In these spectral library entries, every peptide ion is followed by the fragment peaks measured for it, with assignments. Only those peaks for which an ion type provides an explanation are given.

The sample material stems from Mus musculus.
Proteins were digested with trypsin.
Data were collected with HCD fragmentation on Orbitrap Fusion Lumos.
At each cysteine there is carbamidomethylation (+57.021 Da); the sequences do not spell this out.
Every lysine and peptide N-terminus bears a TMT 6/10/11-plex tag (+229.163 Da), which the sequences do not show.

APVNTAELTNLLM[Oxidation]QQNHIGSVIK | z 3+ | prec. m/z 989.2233
230.170 (100) tag ion
273.212 (12) a1
301.207 (19) b1
311.172 (3) int PVN
376.276 (24) y1
489.361 (14) y2
497.329 (4) b3
588.429 (7) y3
611.371 (7) b4
675.461 (7) y4
712.420 (8) b5
732.483 (38) y5
783.456 (9) b6
845.567 (22) y6
884.503 (4) a7
912.500 (23) b7
982.627 (7) y7
1025.583 (9) b8
1096.671 (7) y8
1126.631 (5) b9
1240.674 (11) b10
1353.771 (6) b11
1466.848 (4) b12
Confidence: 99%

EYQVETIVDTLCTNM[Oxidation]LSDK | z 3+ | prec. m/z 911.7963
133.043 (4) Imm-C(cam)
136.076 (3) Imm-Y
187.144 (9) int TI-CO
197.128 (3) int TI-H2O
215.103 (3) int VD
215.139 (5) int TI
216.098 (3) int TN
217.082 (7) int DT
229.118 (3) int VE
230.170 (40) tag ion
262.086 (9) int CT
298.140 (9) int VDT-H2O
312.155 (11) int VET-H2O
316.150 (5) int VDT
330.166 (3) int VET
358.118 (3) int CTN-H2O
359.213 (10) b1
376.129 (4) int CTN
376.276 (74) y1
429.235 (4) int TIVD
491.303 (26) y2
522.277 (17) b2
523.165 (3) int CTNM[Oxidation]
560.325 (5) y3-H2O
578.335 (76) y3
622.341 (8) a3
650.335 (77) b3
673.409 (3) y4-H2O
691.419 (46) y4
721.409 (7) a4
749.404 (65) b4
774.456 (18) y5-CH4SO
838.455 (10) y5
850.451 (9) a5
878.446 (78) b5
888.499 (21) y6-CH4SO
935.467 (12) y6-NH3
951.498 (7) a6
952.499 (11) y6
961.483 (83) b6-H2O
979.494 (100) b6
989.547 (25) y7-CH4SO
1053.545 (10) y7
1064.583 (8) a7
1074.567 (28) b7-H2O
1092.578 (46) b7
1149.577 (33) y8-CH4SO
1191.646 (24) b8
1213.576 (12) y8
1262.661 (5) y9-CH4SO
1306.673 (27) b9
1363.708 (7) y10-CH4SO
1389.709 (14) b10-H2O
1407.720 (7) b10
1478.735 (6) y11-CH4SO
1502.794 (3) b11-H2O
1503.799 (4) b11-H2O M+1
1577.802 (3) y12-CH4SO
Confidence: 99%

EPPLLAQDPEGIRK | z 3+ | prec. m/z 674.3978
183.149 (2) int PL-CO
199.108 (2) int PE-CO
211.144 (3) int PL
227.103 (2) int PE
230.170 (24) tag ion
284.124 (1) int PEG
308.197 (5) int PPL
324.228 (2) int PLL
331.218 (14) a1
351.745 (12) y4(2+)
359.213 (25) b1
376.276 (8) y1
395.265 (1) int PLLA
421.281 (6) int PPLL
455.788 (2) y6-H2O(2+)
456.264 (4) b2
456.281 (5) y6-NH3(2+)
464.793 (100) y6(2+)
492.318 (3) int PPLLA
515.350 (4) y2-NH3
553.311 (2) int PEGIR
554.996 (2) y13(3+)
586.335 (1) y8(2+)
620.376 (2) int PPLLAQ
621.854 (4) y9(2+)
638.351 (3) int PLLAQD
638.407 (3) a4
666.402 (14) b4
678.396 (5) y10(2+)
685.455 (7) y4-NH3
702.482 (4) y4
734.938 (3) y11(2+)
751.492 (2) a5
774.459 (8) y12-H2O(2+)
779.486 (8) b5
783.464 (14) y12(2+)
814.498 (3) y5-NH3
823.477 (3) y13-NH3(2+)
831.990 (31) y13(2+)
850.524 (5) b6
911.551 (7) y6-NH3
928.577 (26) y6
978.582 (2) b7
1026.578 (2) y7-NH3
1043.604 (2) y7
1093.608 (21) b8
1154.637 (1) y8-NH3
1171.663 (3) y8
1242.700 (6) y9
1355.783 (3) y10
1468.868 (2) y11
1565.920 (3) y12
Confidence: 99%

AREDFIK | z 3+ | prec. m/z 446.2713
120.081 (30) Imm-F
229.158 (14) b2(2+)
230.170 (34) tag ion
273.212 (2) a1
285.166 (3) b3-NH3(2+)
293.679 (7) b3(2+)
301.207 (7) b1
351.193 (100) b4(2+)
359.249 (2) y1-NH3
376.276 (79) y1
424.727 (7) b5(2+)
440.282 (16) b2-NH3
457.309 (2) b2
481.269 (3) b6(2+)
489.360 (36) y2
510.290 (2) y6-NH3(2+)
569.324 (15) b3-NH3
586.351 (2) b3
636.428 (34) y3
684.351 (73) b4-NH3
701.378 (15) b4
751.455 (6) y4
820.450 (2) a5
831.419 (20) b5-NH3
848.445 (8) b5
880.496 (5) y5
933.534 (6) a6
944.501 (2) b6-NH3
961.529 (4) b6
Confidence: 99%

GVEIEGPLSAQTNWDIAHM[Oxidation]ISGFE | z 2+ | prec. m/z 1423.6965
120.081 (3) Imm-F
159.092 (5) Imm-W
181.108 (5) int AH-CO
209.103 (10) int AH
216.098 (4) int TN
230.170 (16) tag ion
259.197 (4) a1
261.127 (3) int M[Oxidation]I
285.102 (8) int HM[Oxidation]
287.192 (17) b1
301.130 (3) int NW
302.114 (3) int WD
322.188 (6) int IAH
356.139 (8) int AHM[Oxidation]
358.266 (22) a2
386.261 (24) b2
416.157 (5) int NWD
437.215 (4) int DIAH
439.183 (3) y4
469.223 (5) int IAHM[Oxidation]
487.308 (18) a3
515.303 (100) b3
517.205 (7) int TNWD
600.393 (16) a4
628.387 (50) b4
635.303 (3) y6-CH4SO
729.435 (19) a5
757.430 (92) b5
772.363 (25) y7-CH4SO
814.451 (58) b6
836.361 (7) y7
843.401 (10) y8-CH4SO
911.504 (8) b7
956.483 (4) y9-CH4SO
996.593 (21) a8
1024.588 (44) b8
1066.045 (3) b18-NH3(2+)
1071.504 (4) y10-CH4SO
1074.551 (5) b18(2+)
1083.625 (8) a9
1093.609 (13) b9-H2O
1111.620 (34) b9
1154.663 (4) a10
1164.647 (14) b10-H2O
1182.657 (26) b10
1282.721 (4) a11
1310.716 (27) b11
1411.765 (10) b12
1508.792 (4) b13-NH3
1525.807 (12) b13
1526.808 (13) b13 M+1
1809.894 (4) b15-NH3
1826.913 (11) b15
1827.916 (19) b15 M+1
1939.996 (4) b16
1941.000 (7) b16 M+1
Confidence: 99%

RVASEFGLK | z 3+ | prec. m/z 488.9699
120.081 (52) Imm-F
193.639 (10) b1(2+)
205.097 (3) int FG
217.082 (2) int SE
230.170 (34) tag ion
278.692 (3) b3(2+)
322.208 (7) b4(2+)
376.276 (88) y1
377.724 (3) b5-H2O(2+)
386.271 (6) b1
386.729 (41) b5(2+)
460.264 (10) b6(2+)
468.313 (19) b2-NH3
482.966 (8) precursor-H2O(3+)
539.350 (26) b3-NH3
545.316 (6) b8(2+)
546.381 (100) y3
556.375 (3) b3
615.414 (2) a4
625.398 (3) b4-H2O
626.382 (30) b4-NH3
643.409 (5) b4
693.450 (44) y4
744.456 (23) a5
754.438 (2) b5-H2O
755.424 (40) b5-NH3
772.451 (31) b5
804.481 (5) y5-H2O
822.492 (6) y5
891.522 (9) a6
902.492 (7) b6-NH3
909.523 (5) y6
919.519 (7) b6
948.545 (11) a7
959.514 (15) b7-NH3
976.540 (30) b7
980.561 (4) y7
1061.629 (31) a8
1072.597 (2) b8-NH3
1079.627 (3) y8
1089.624 (10) b8
Confidence: 99%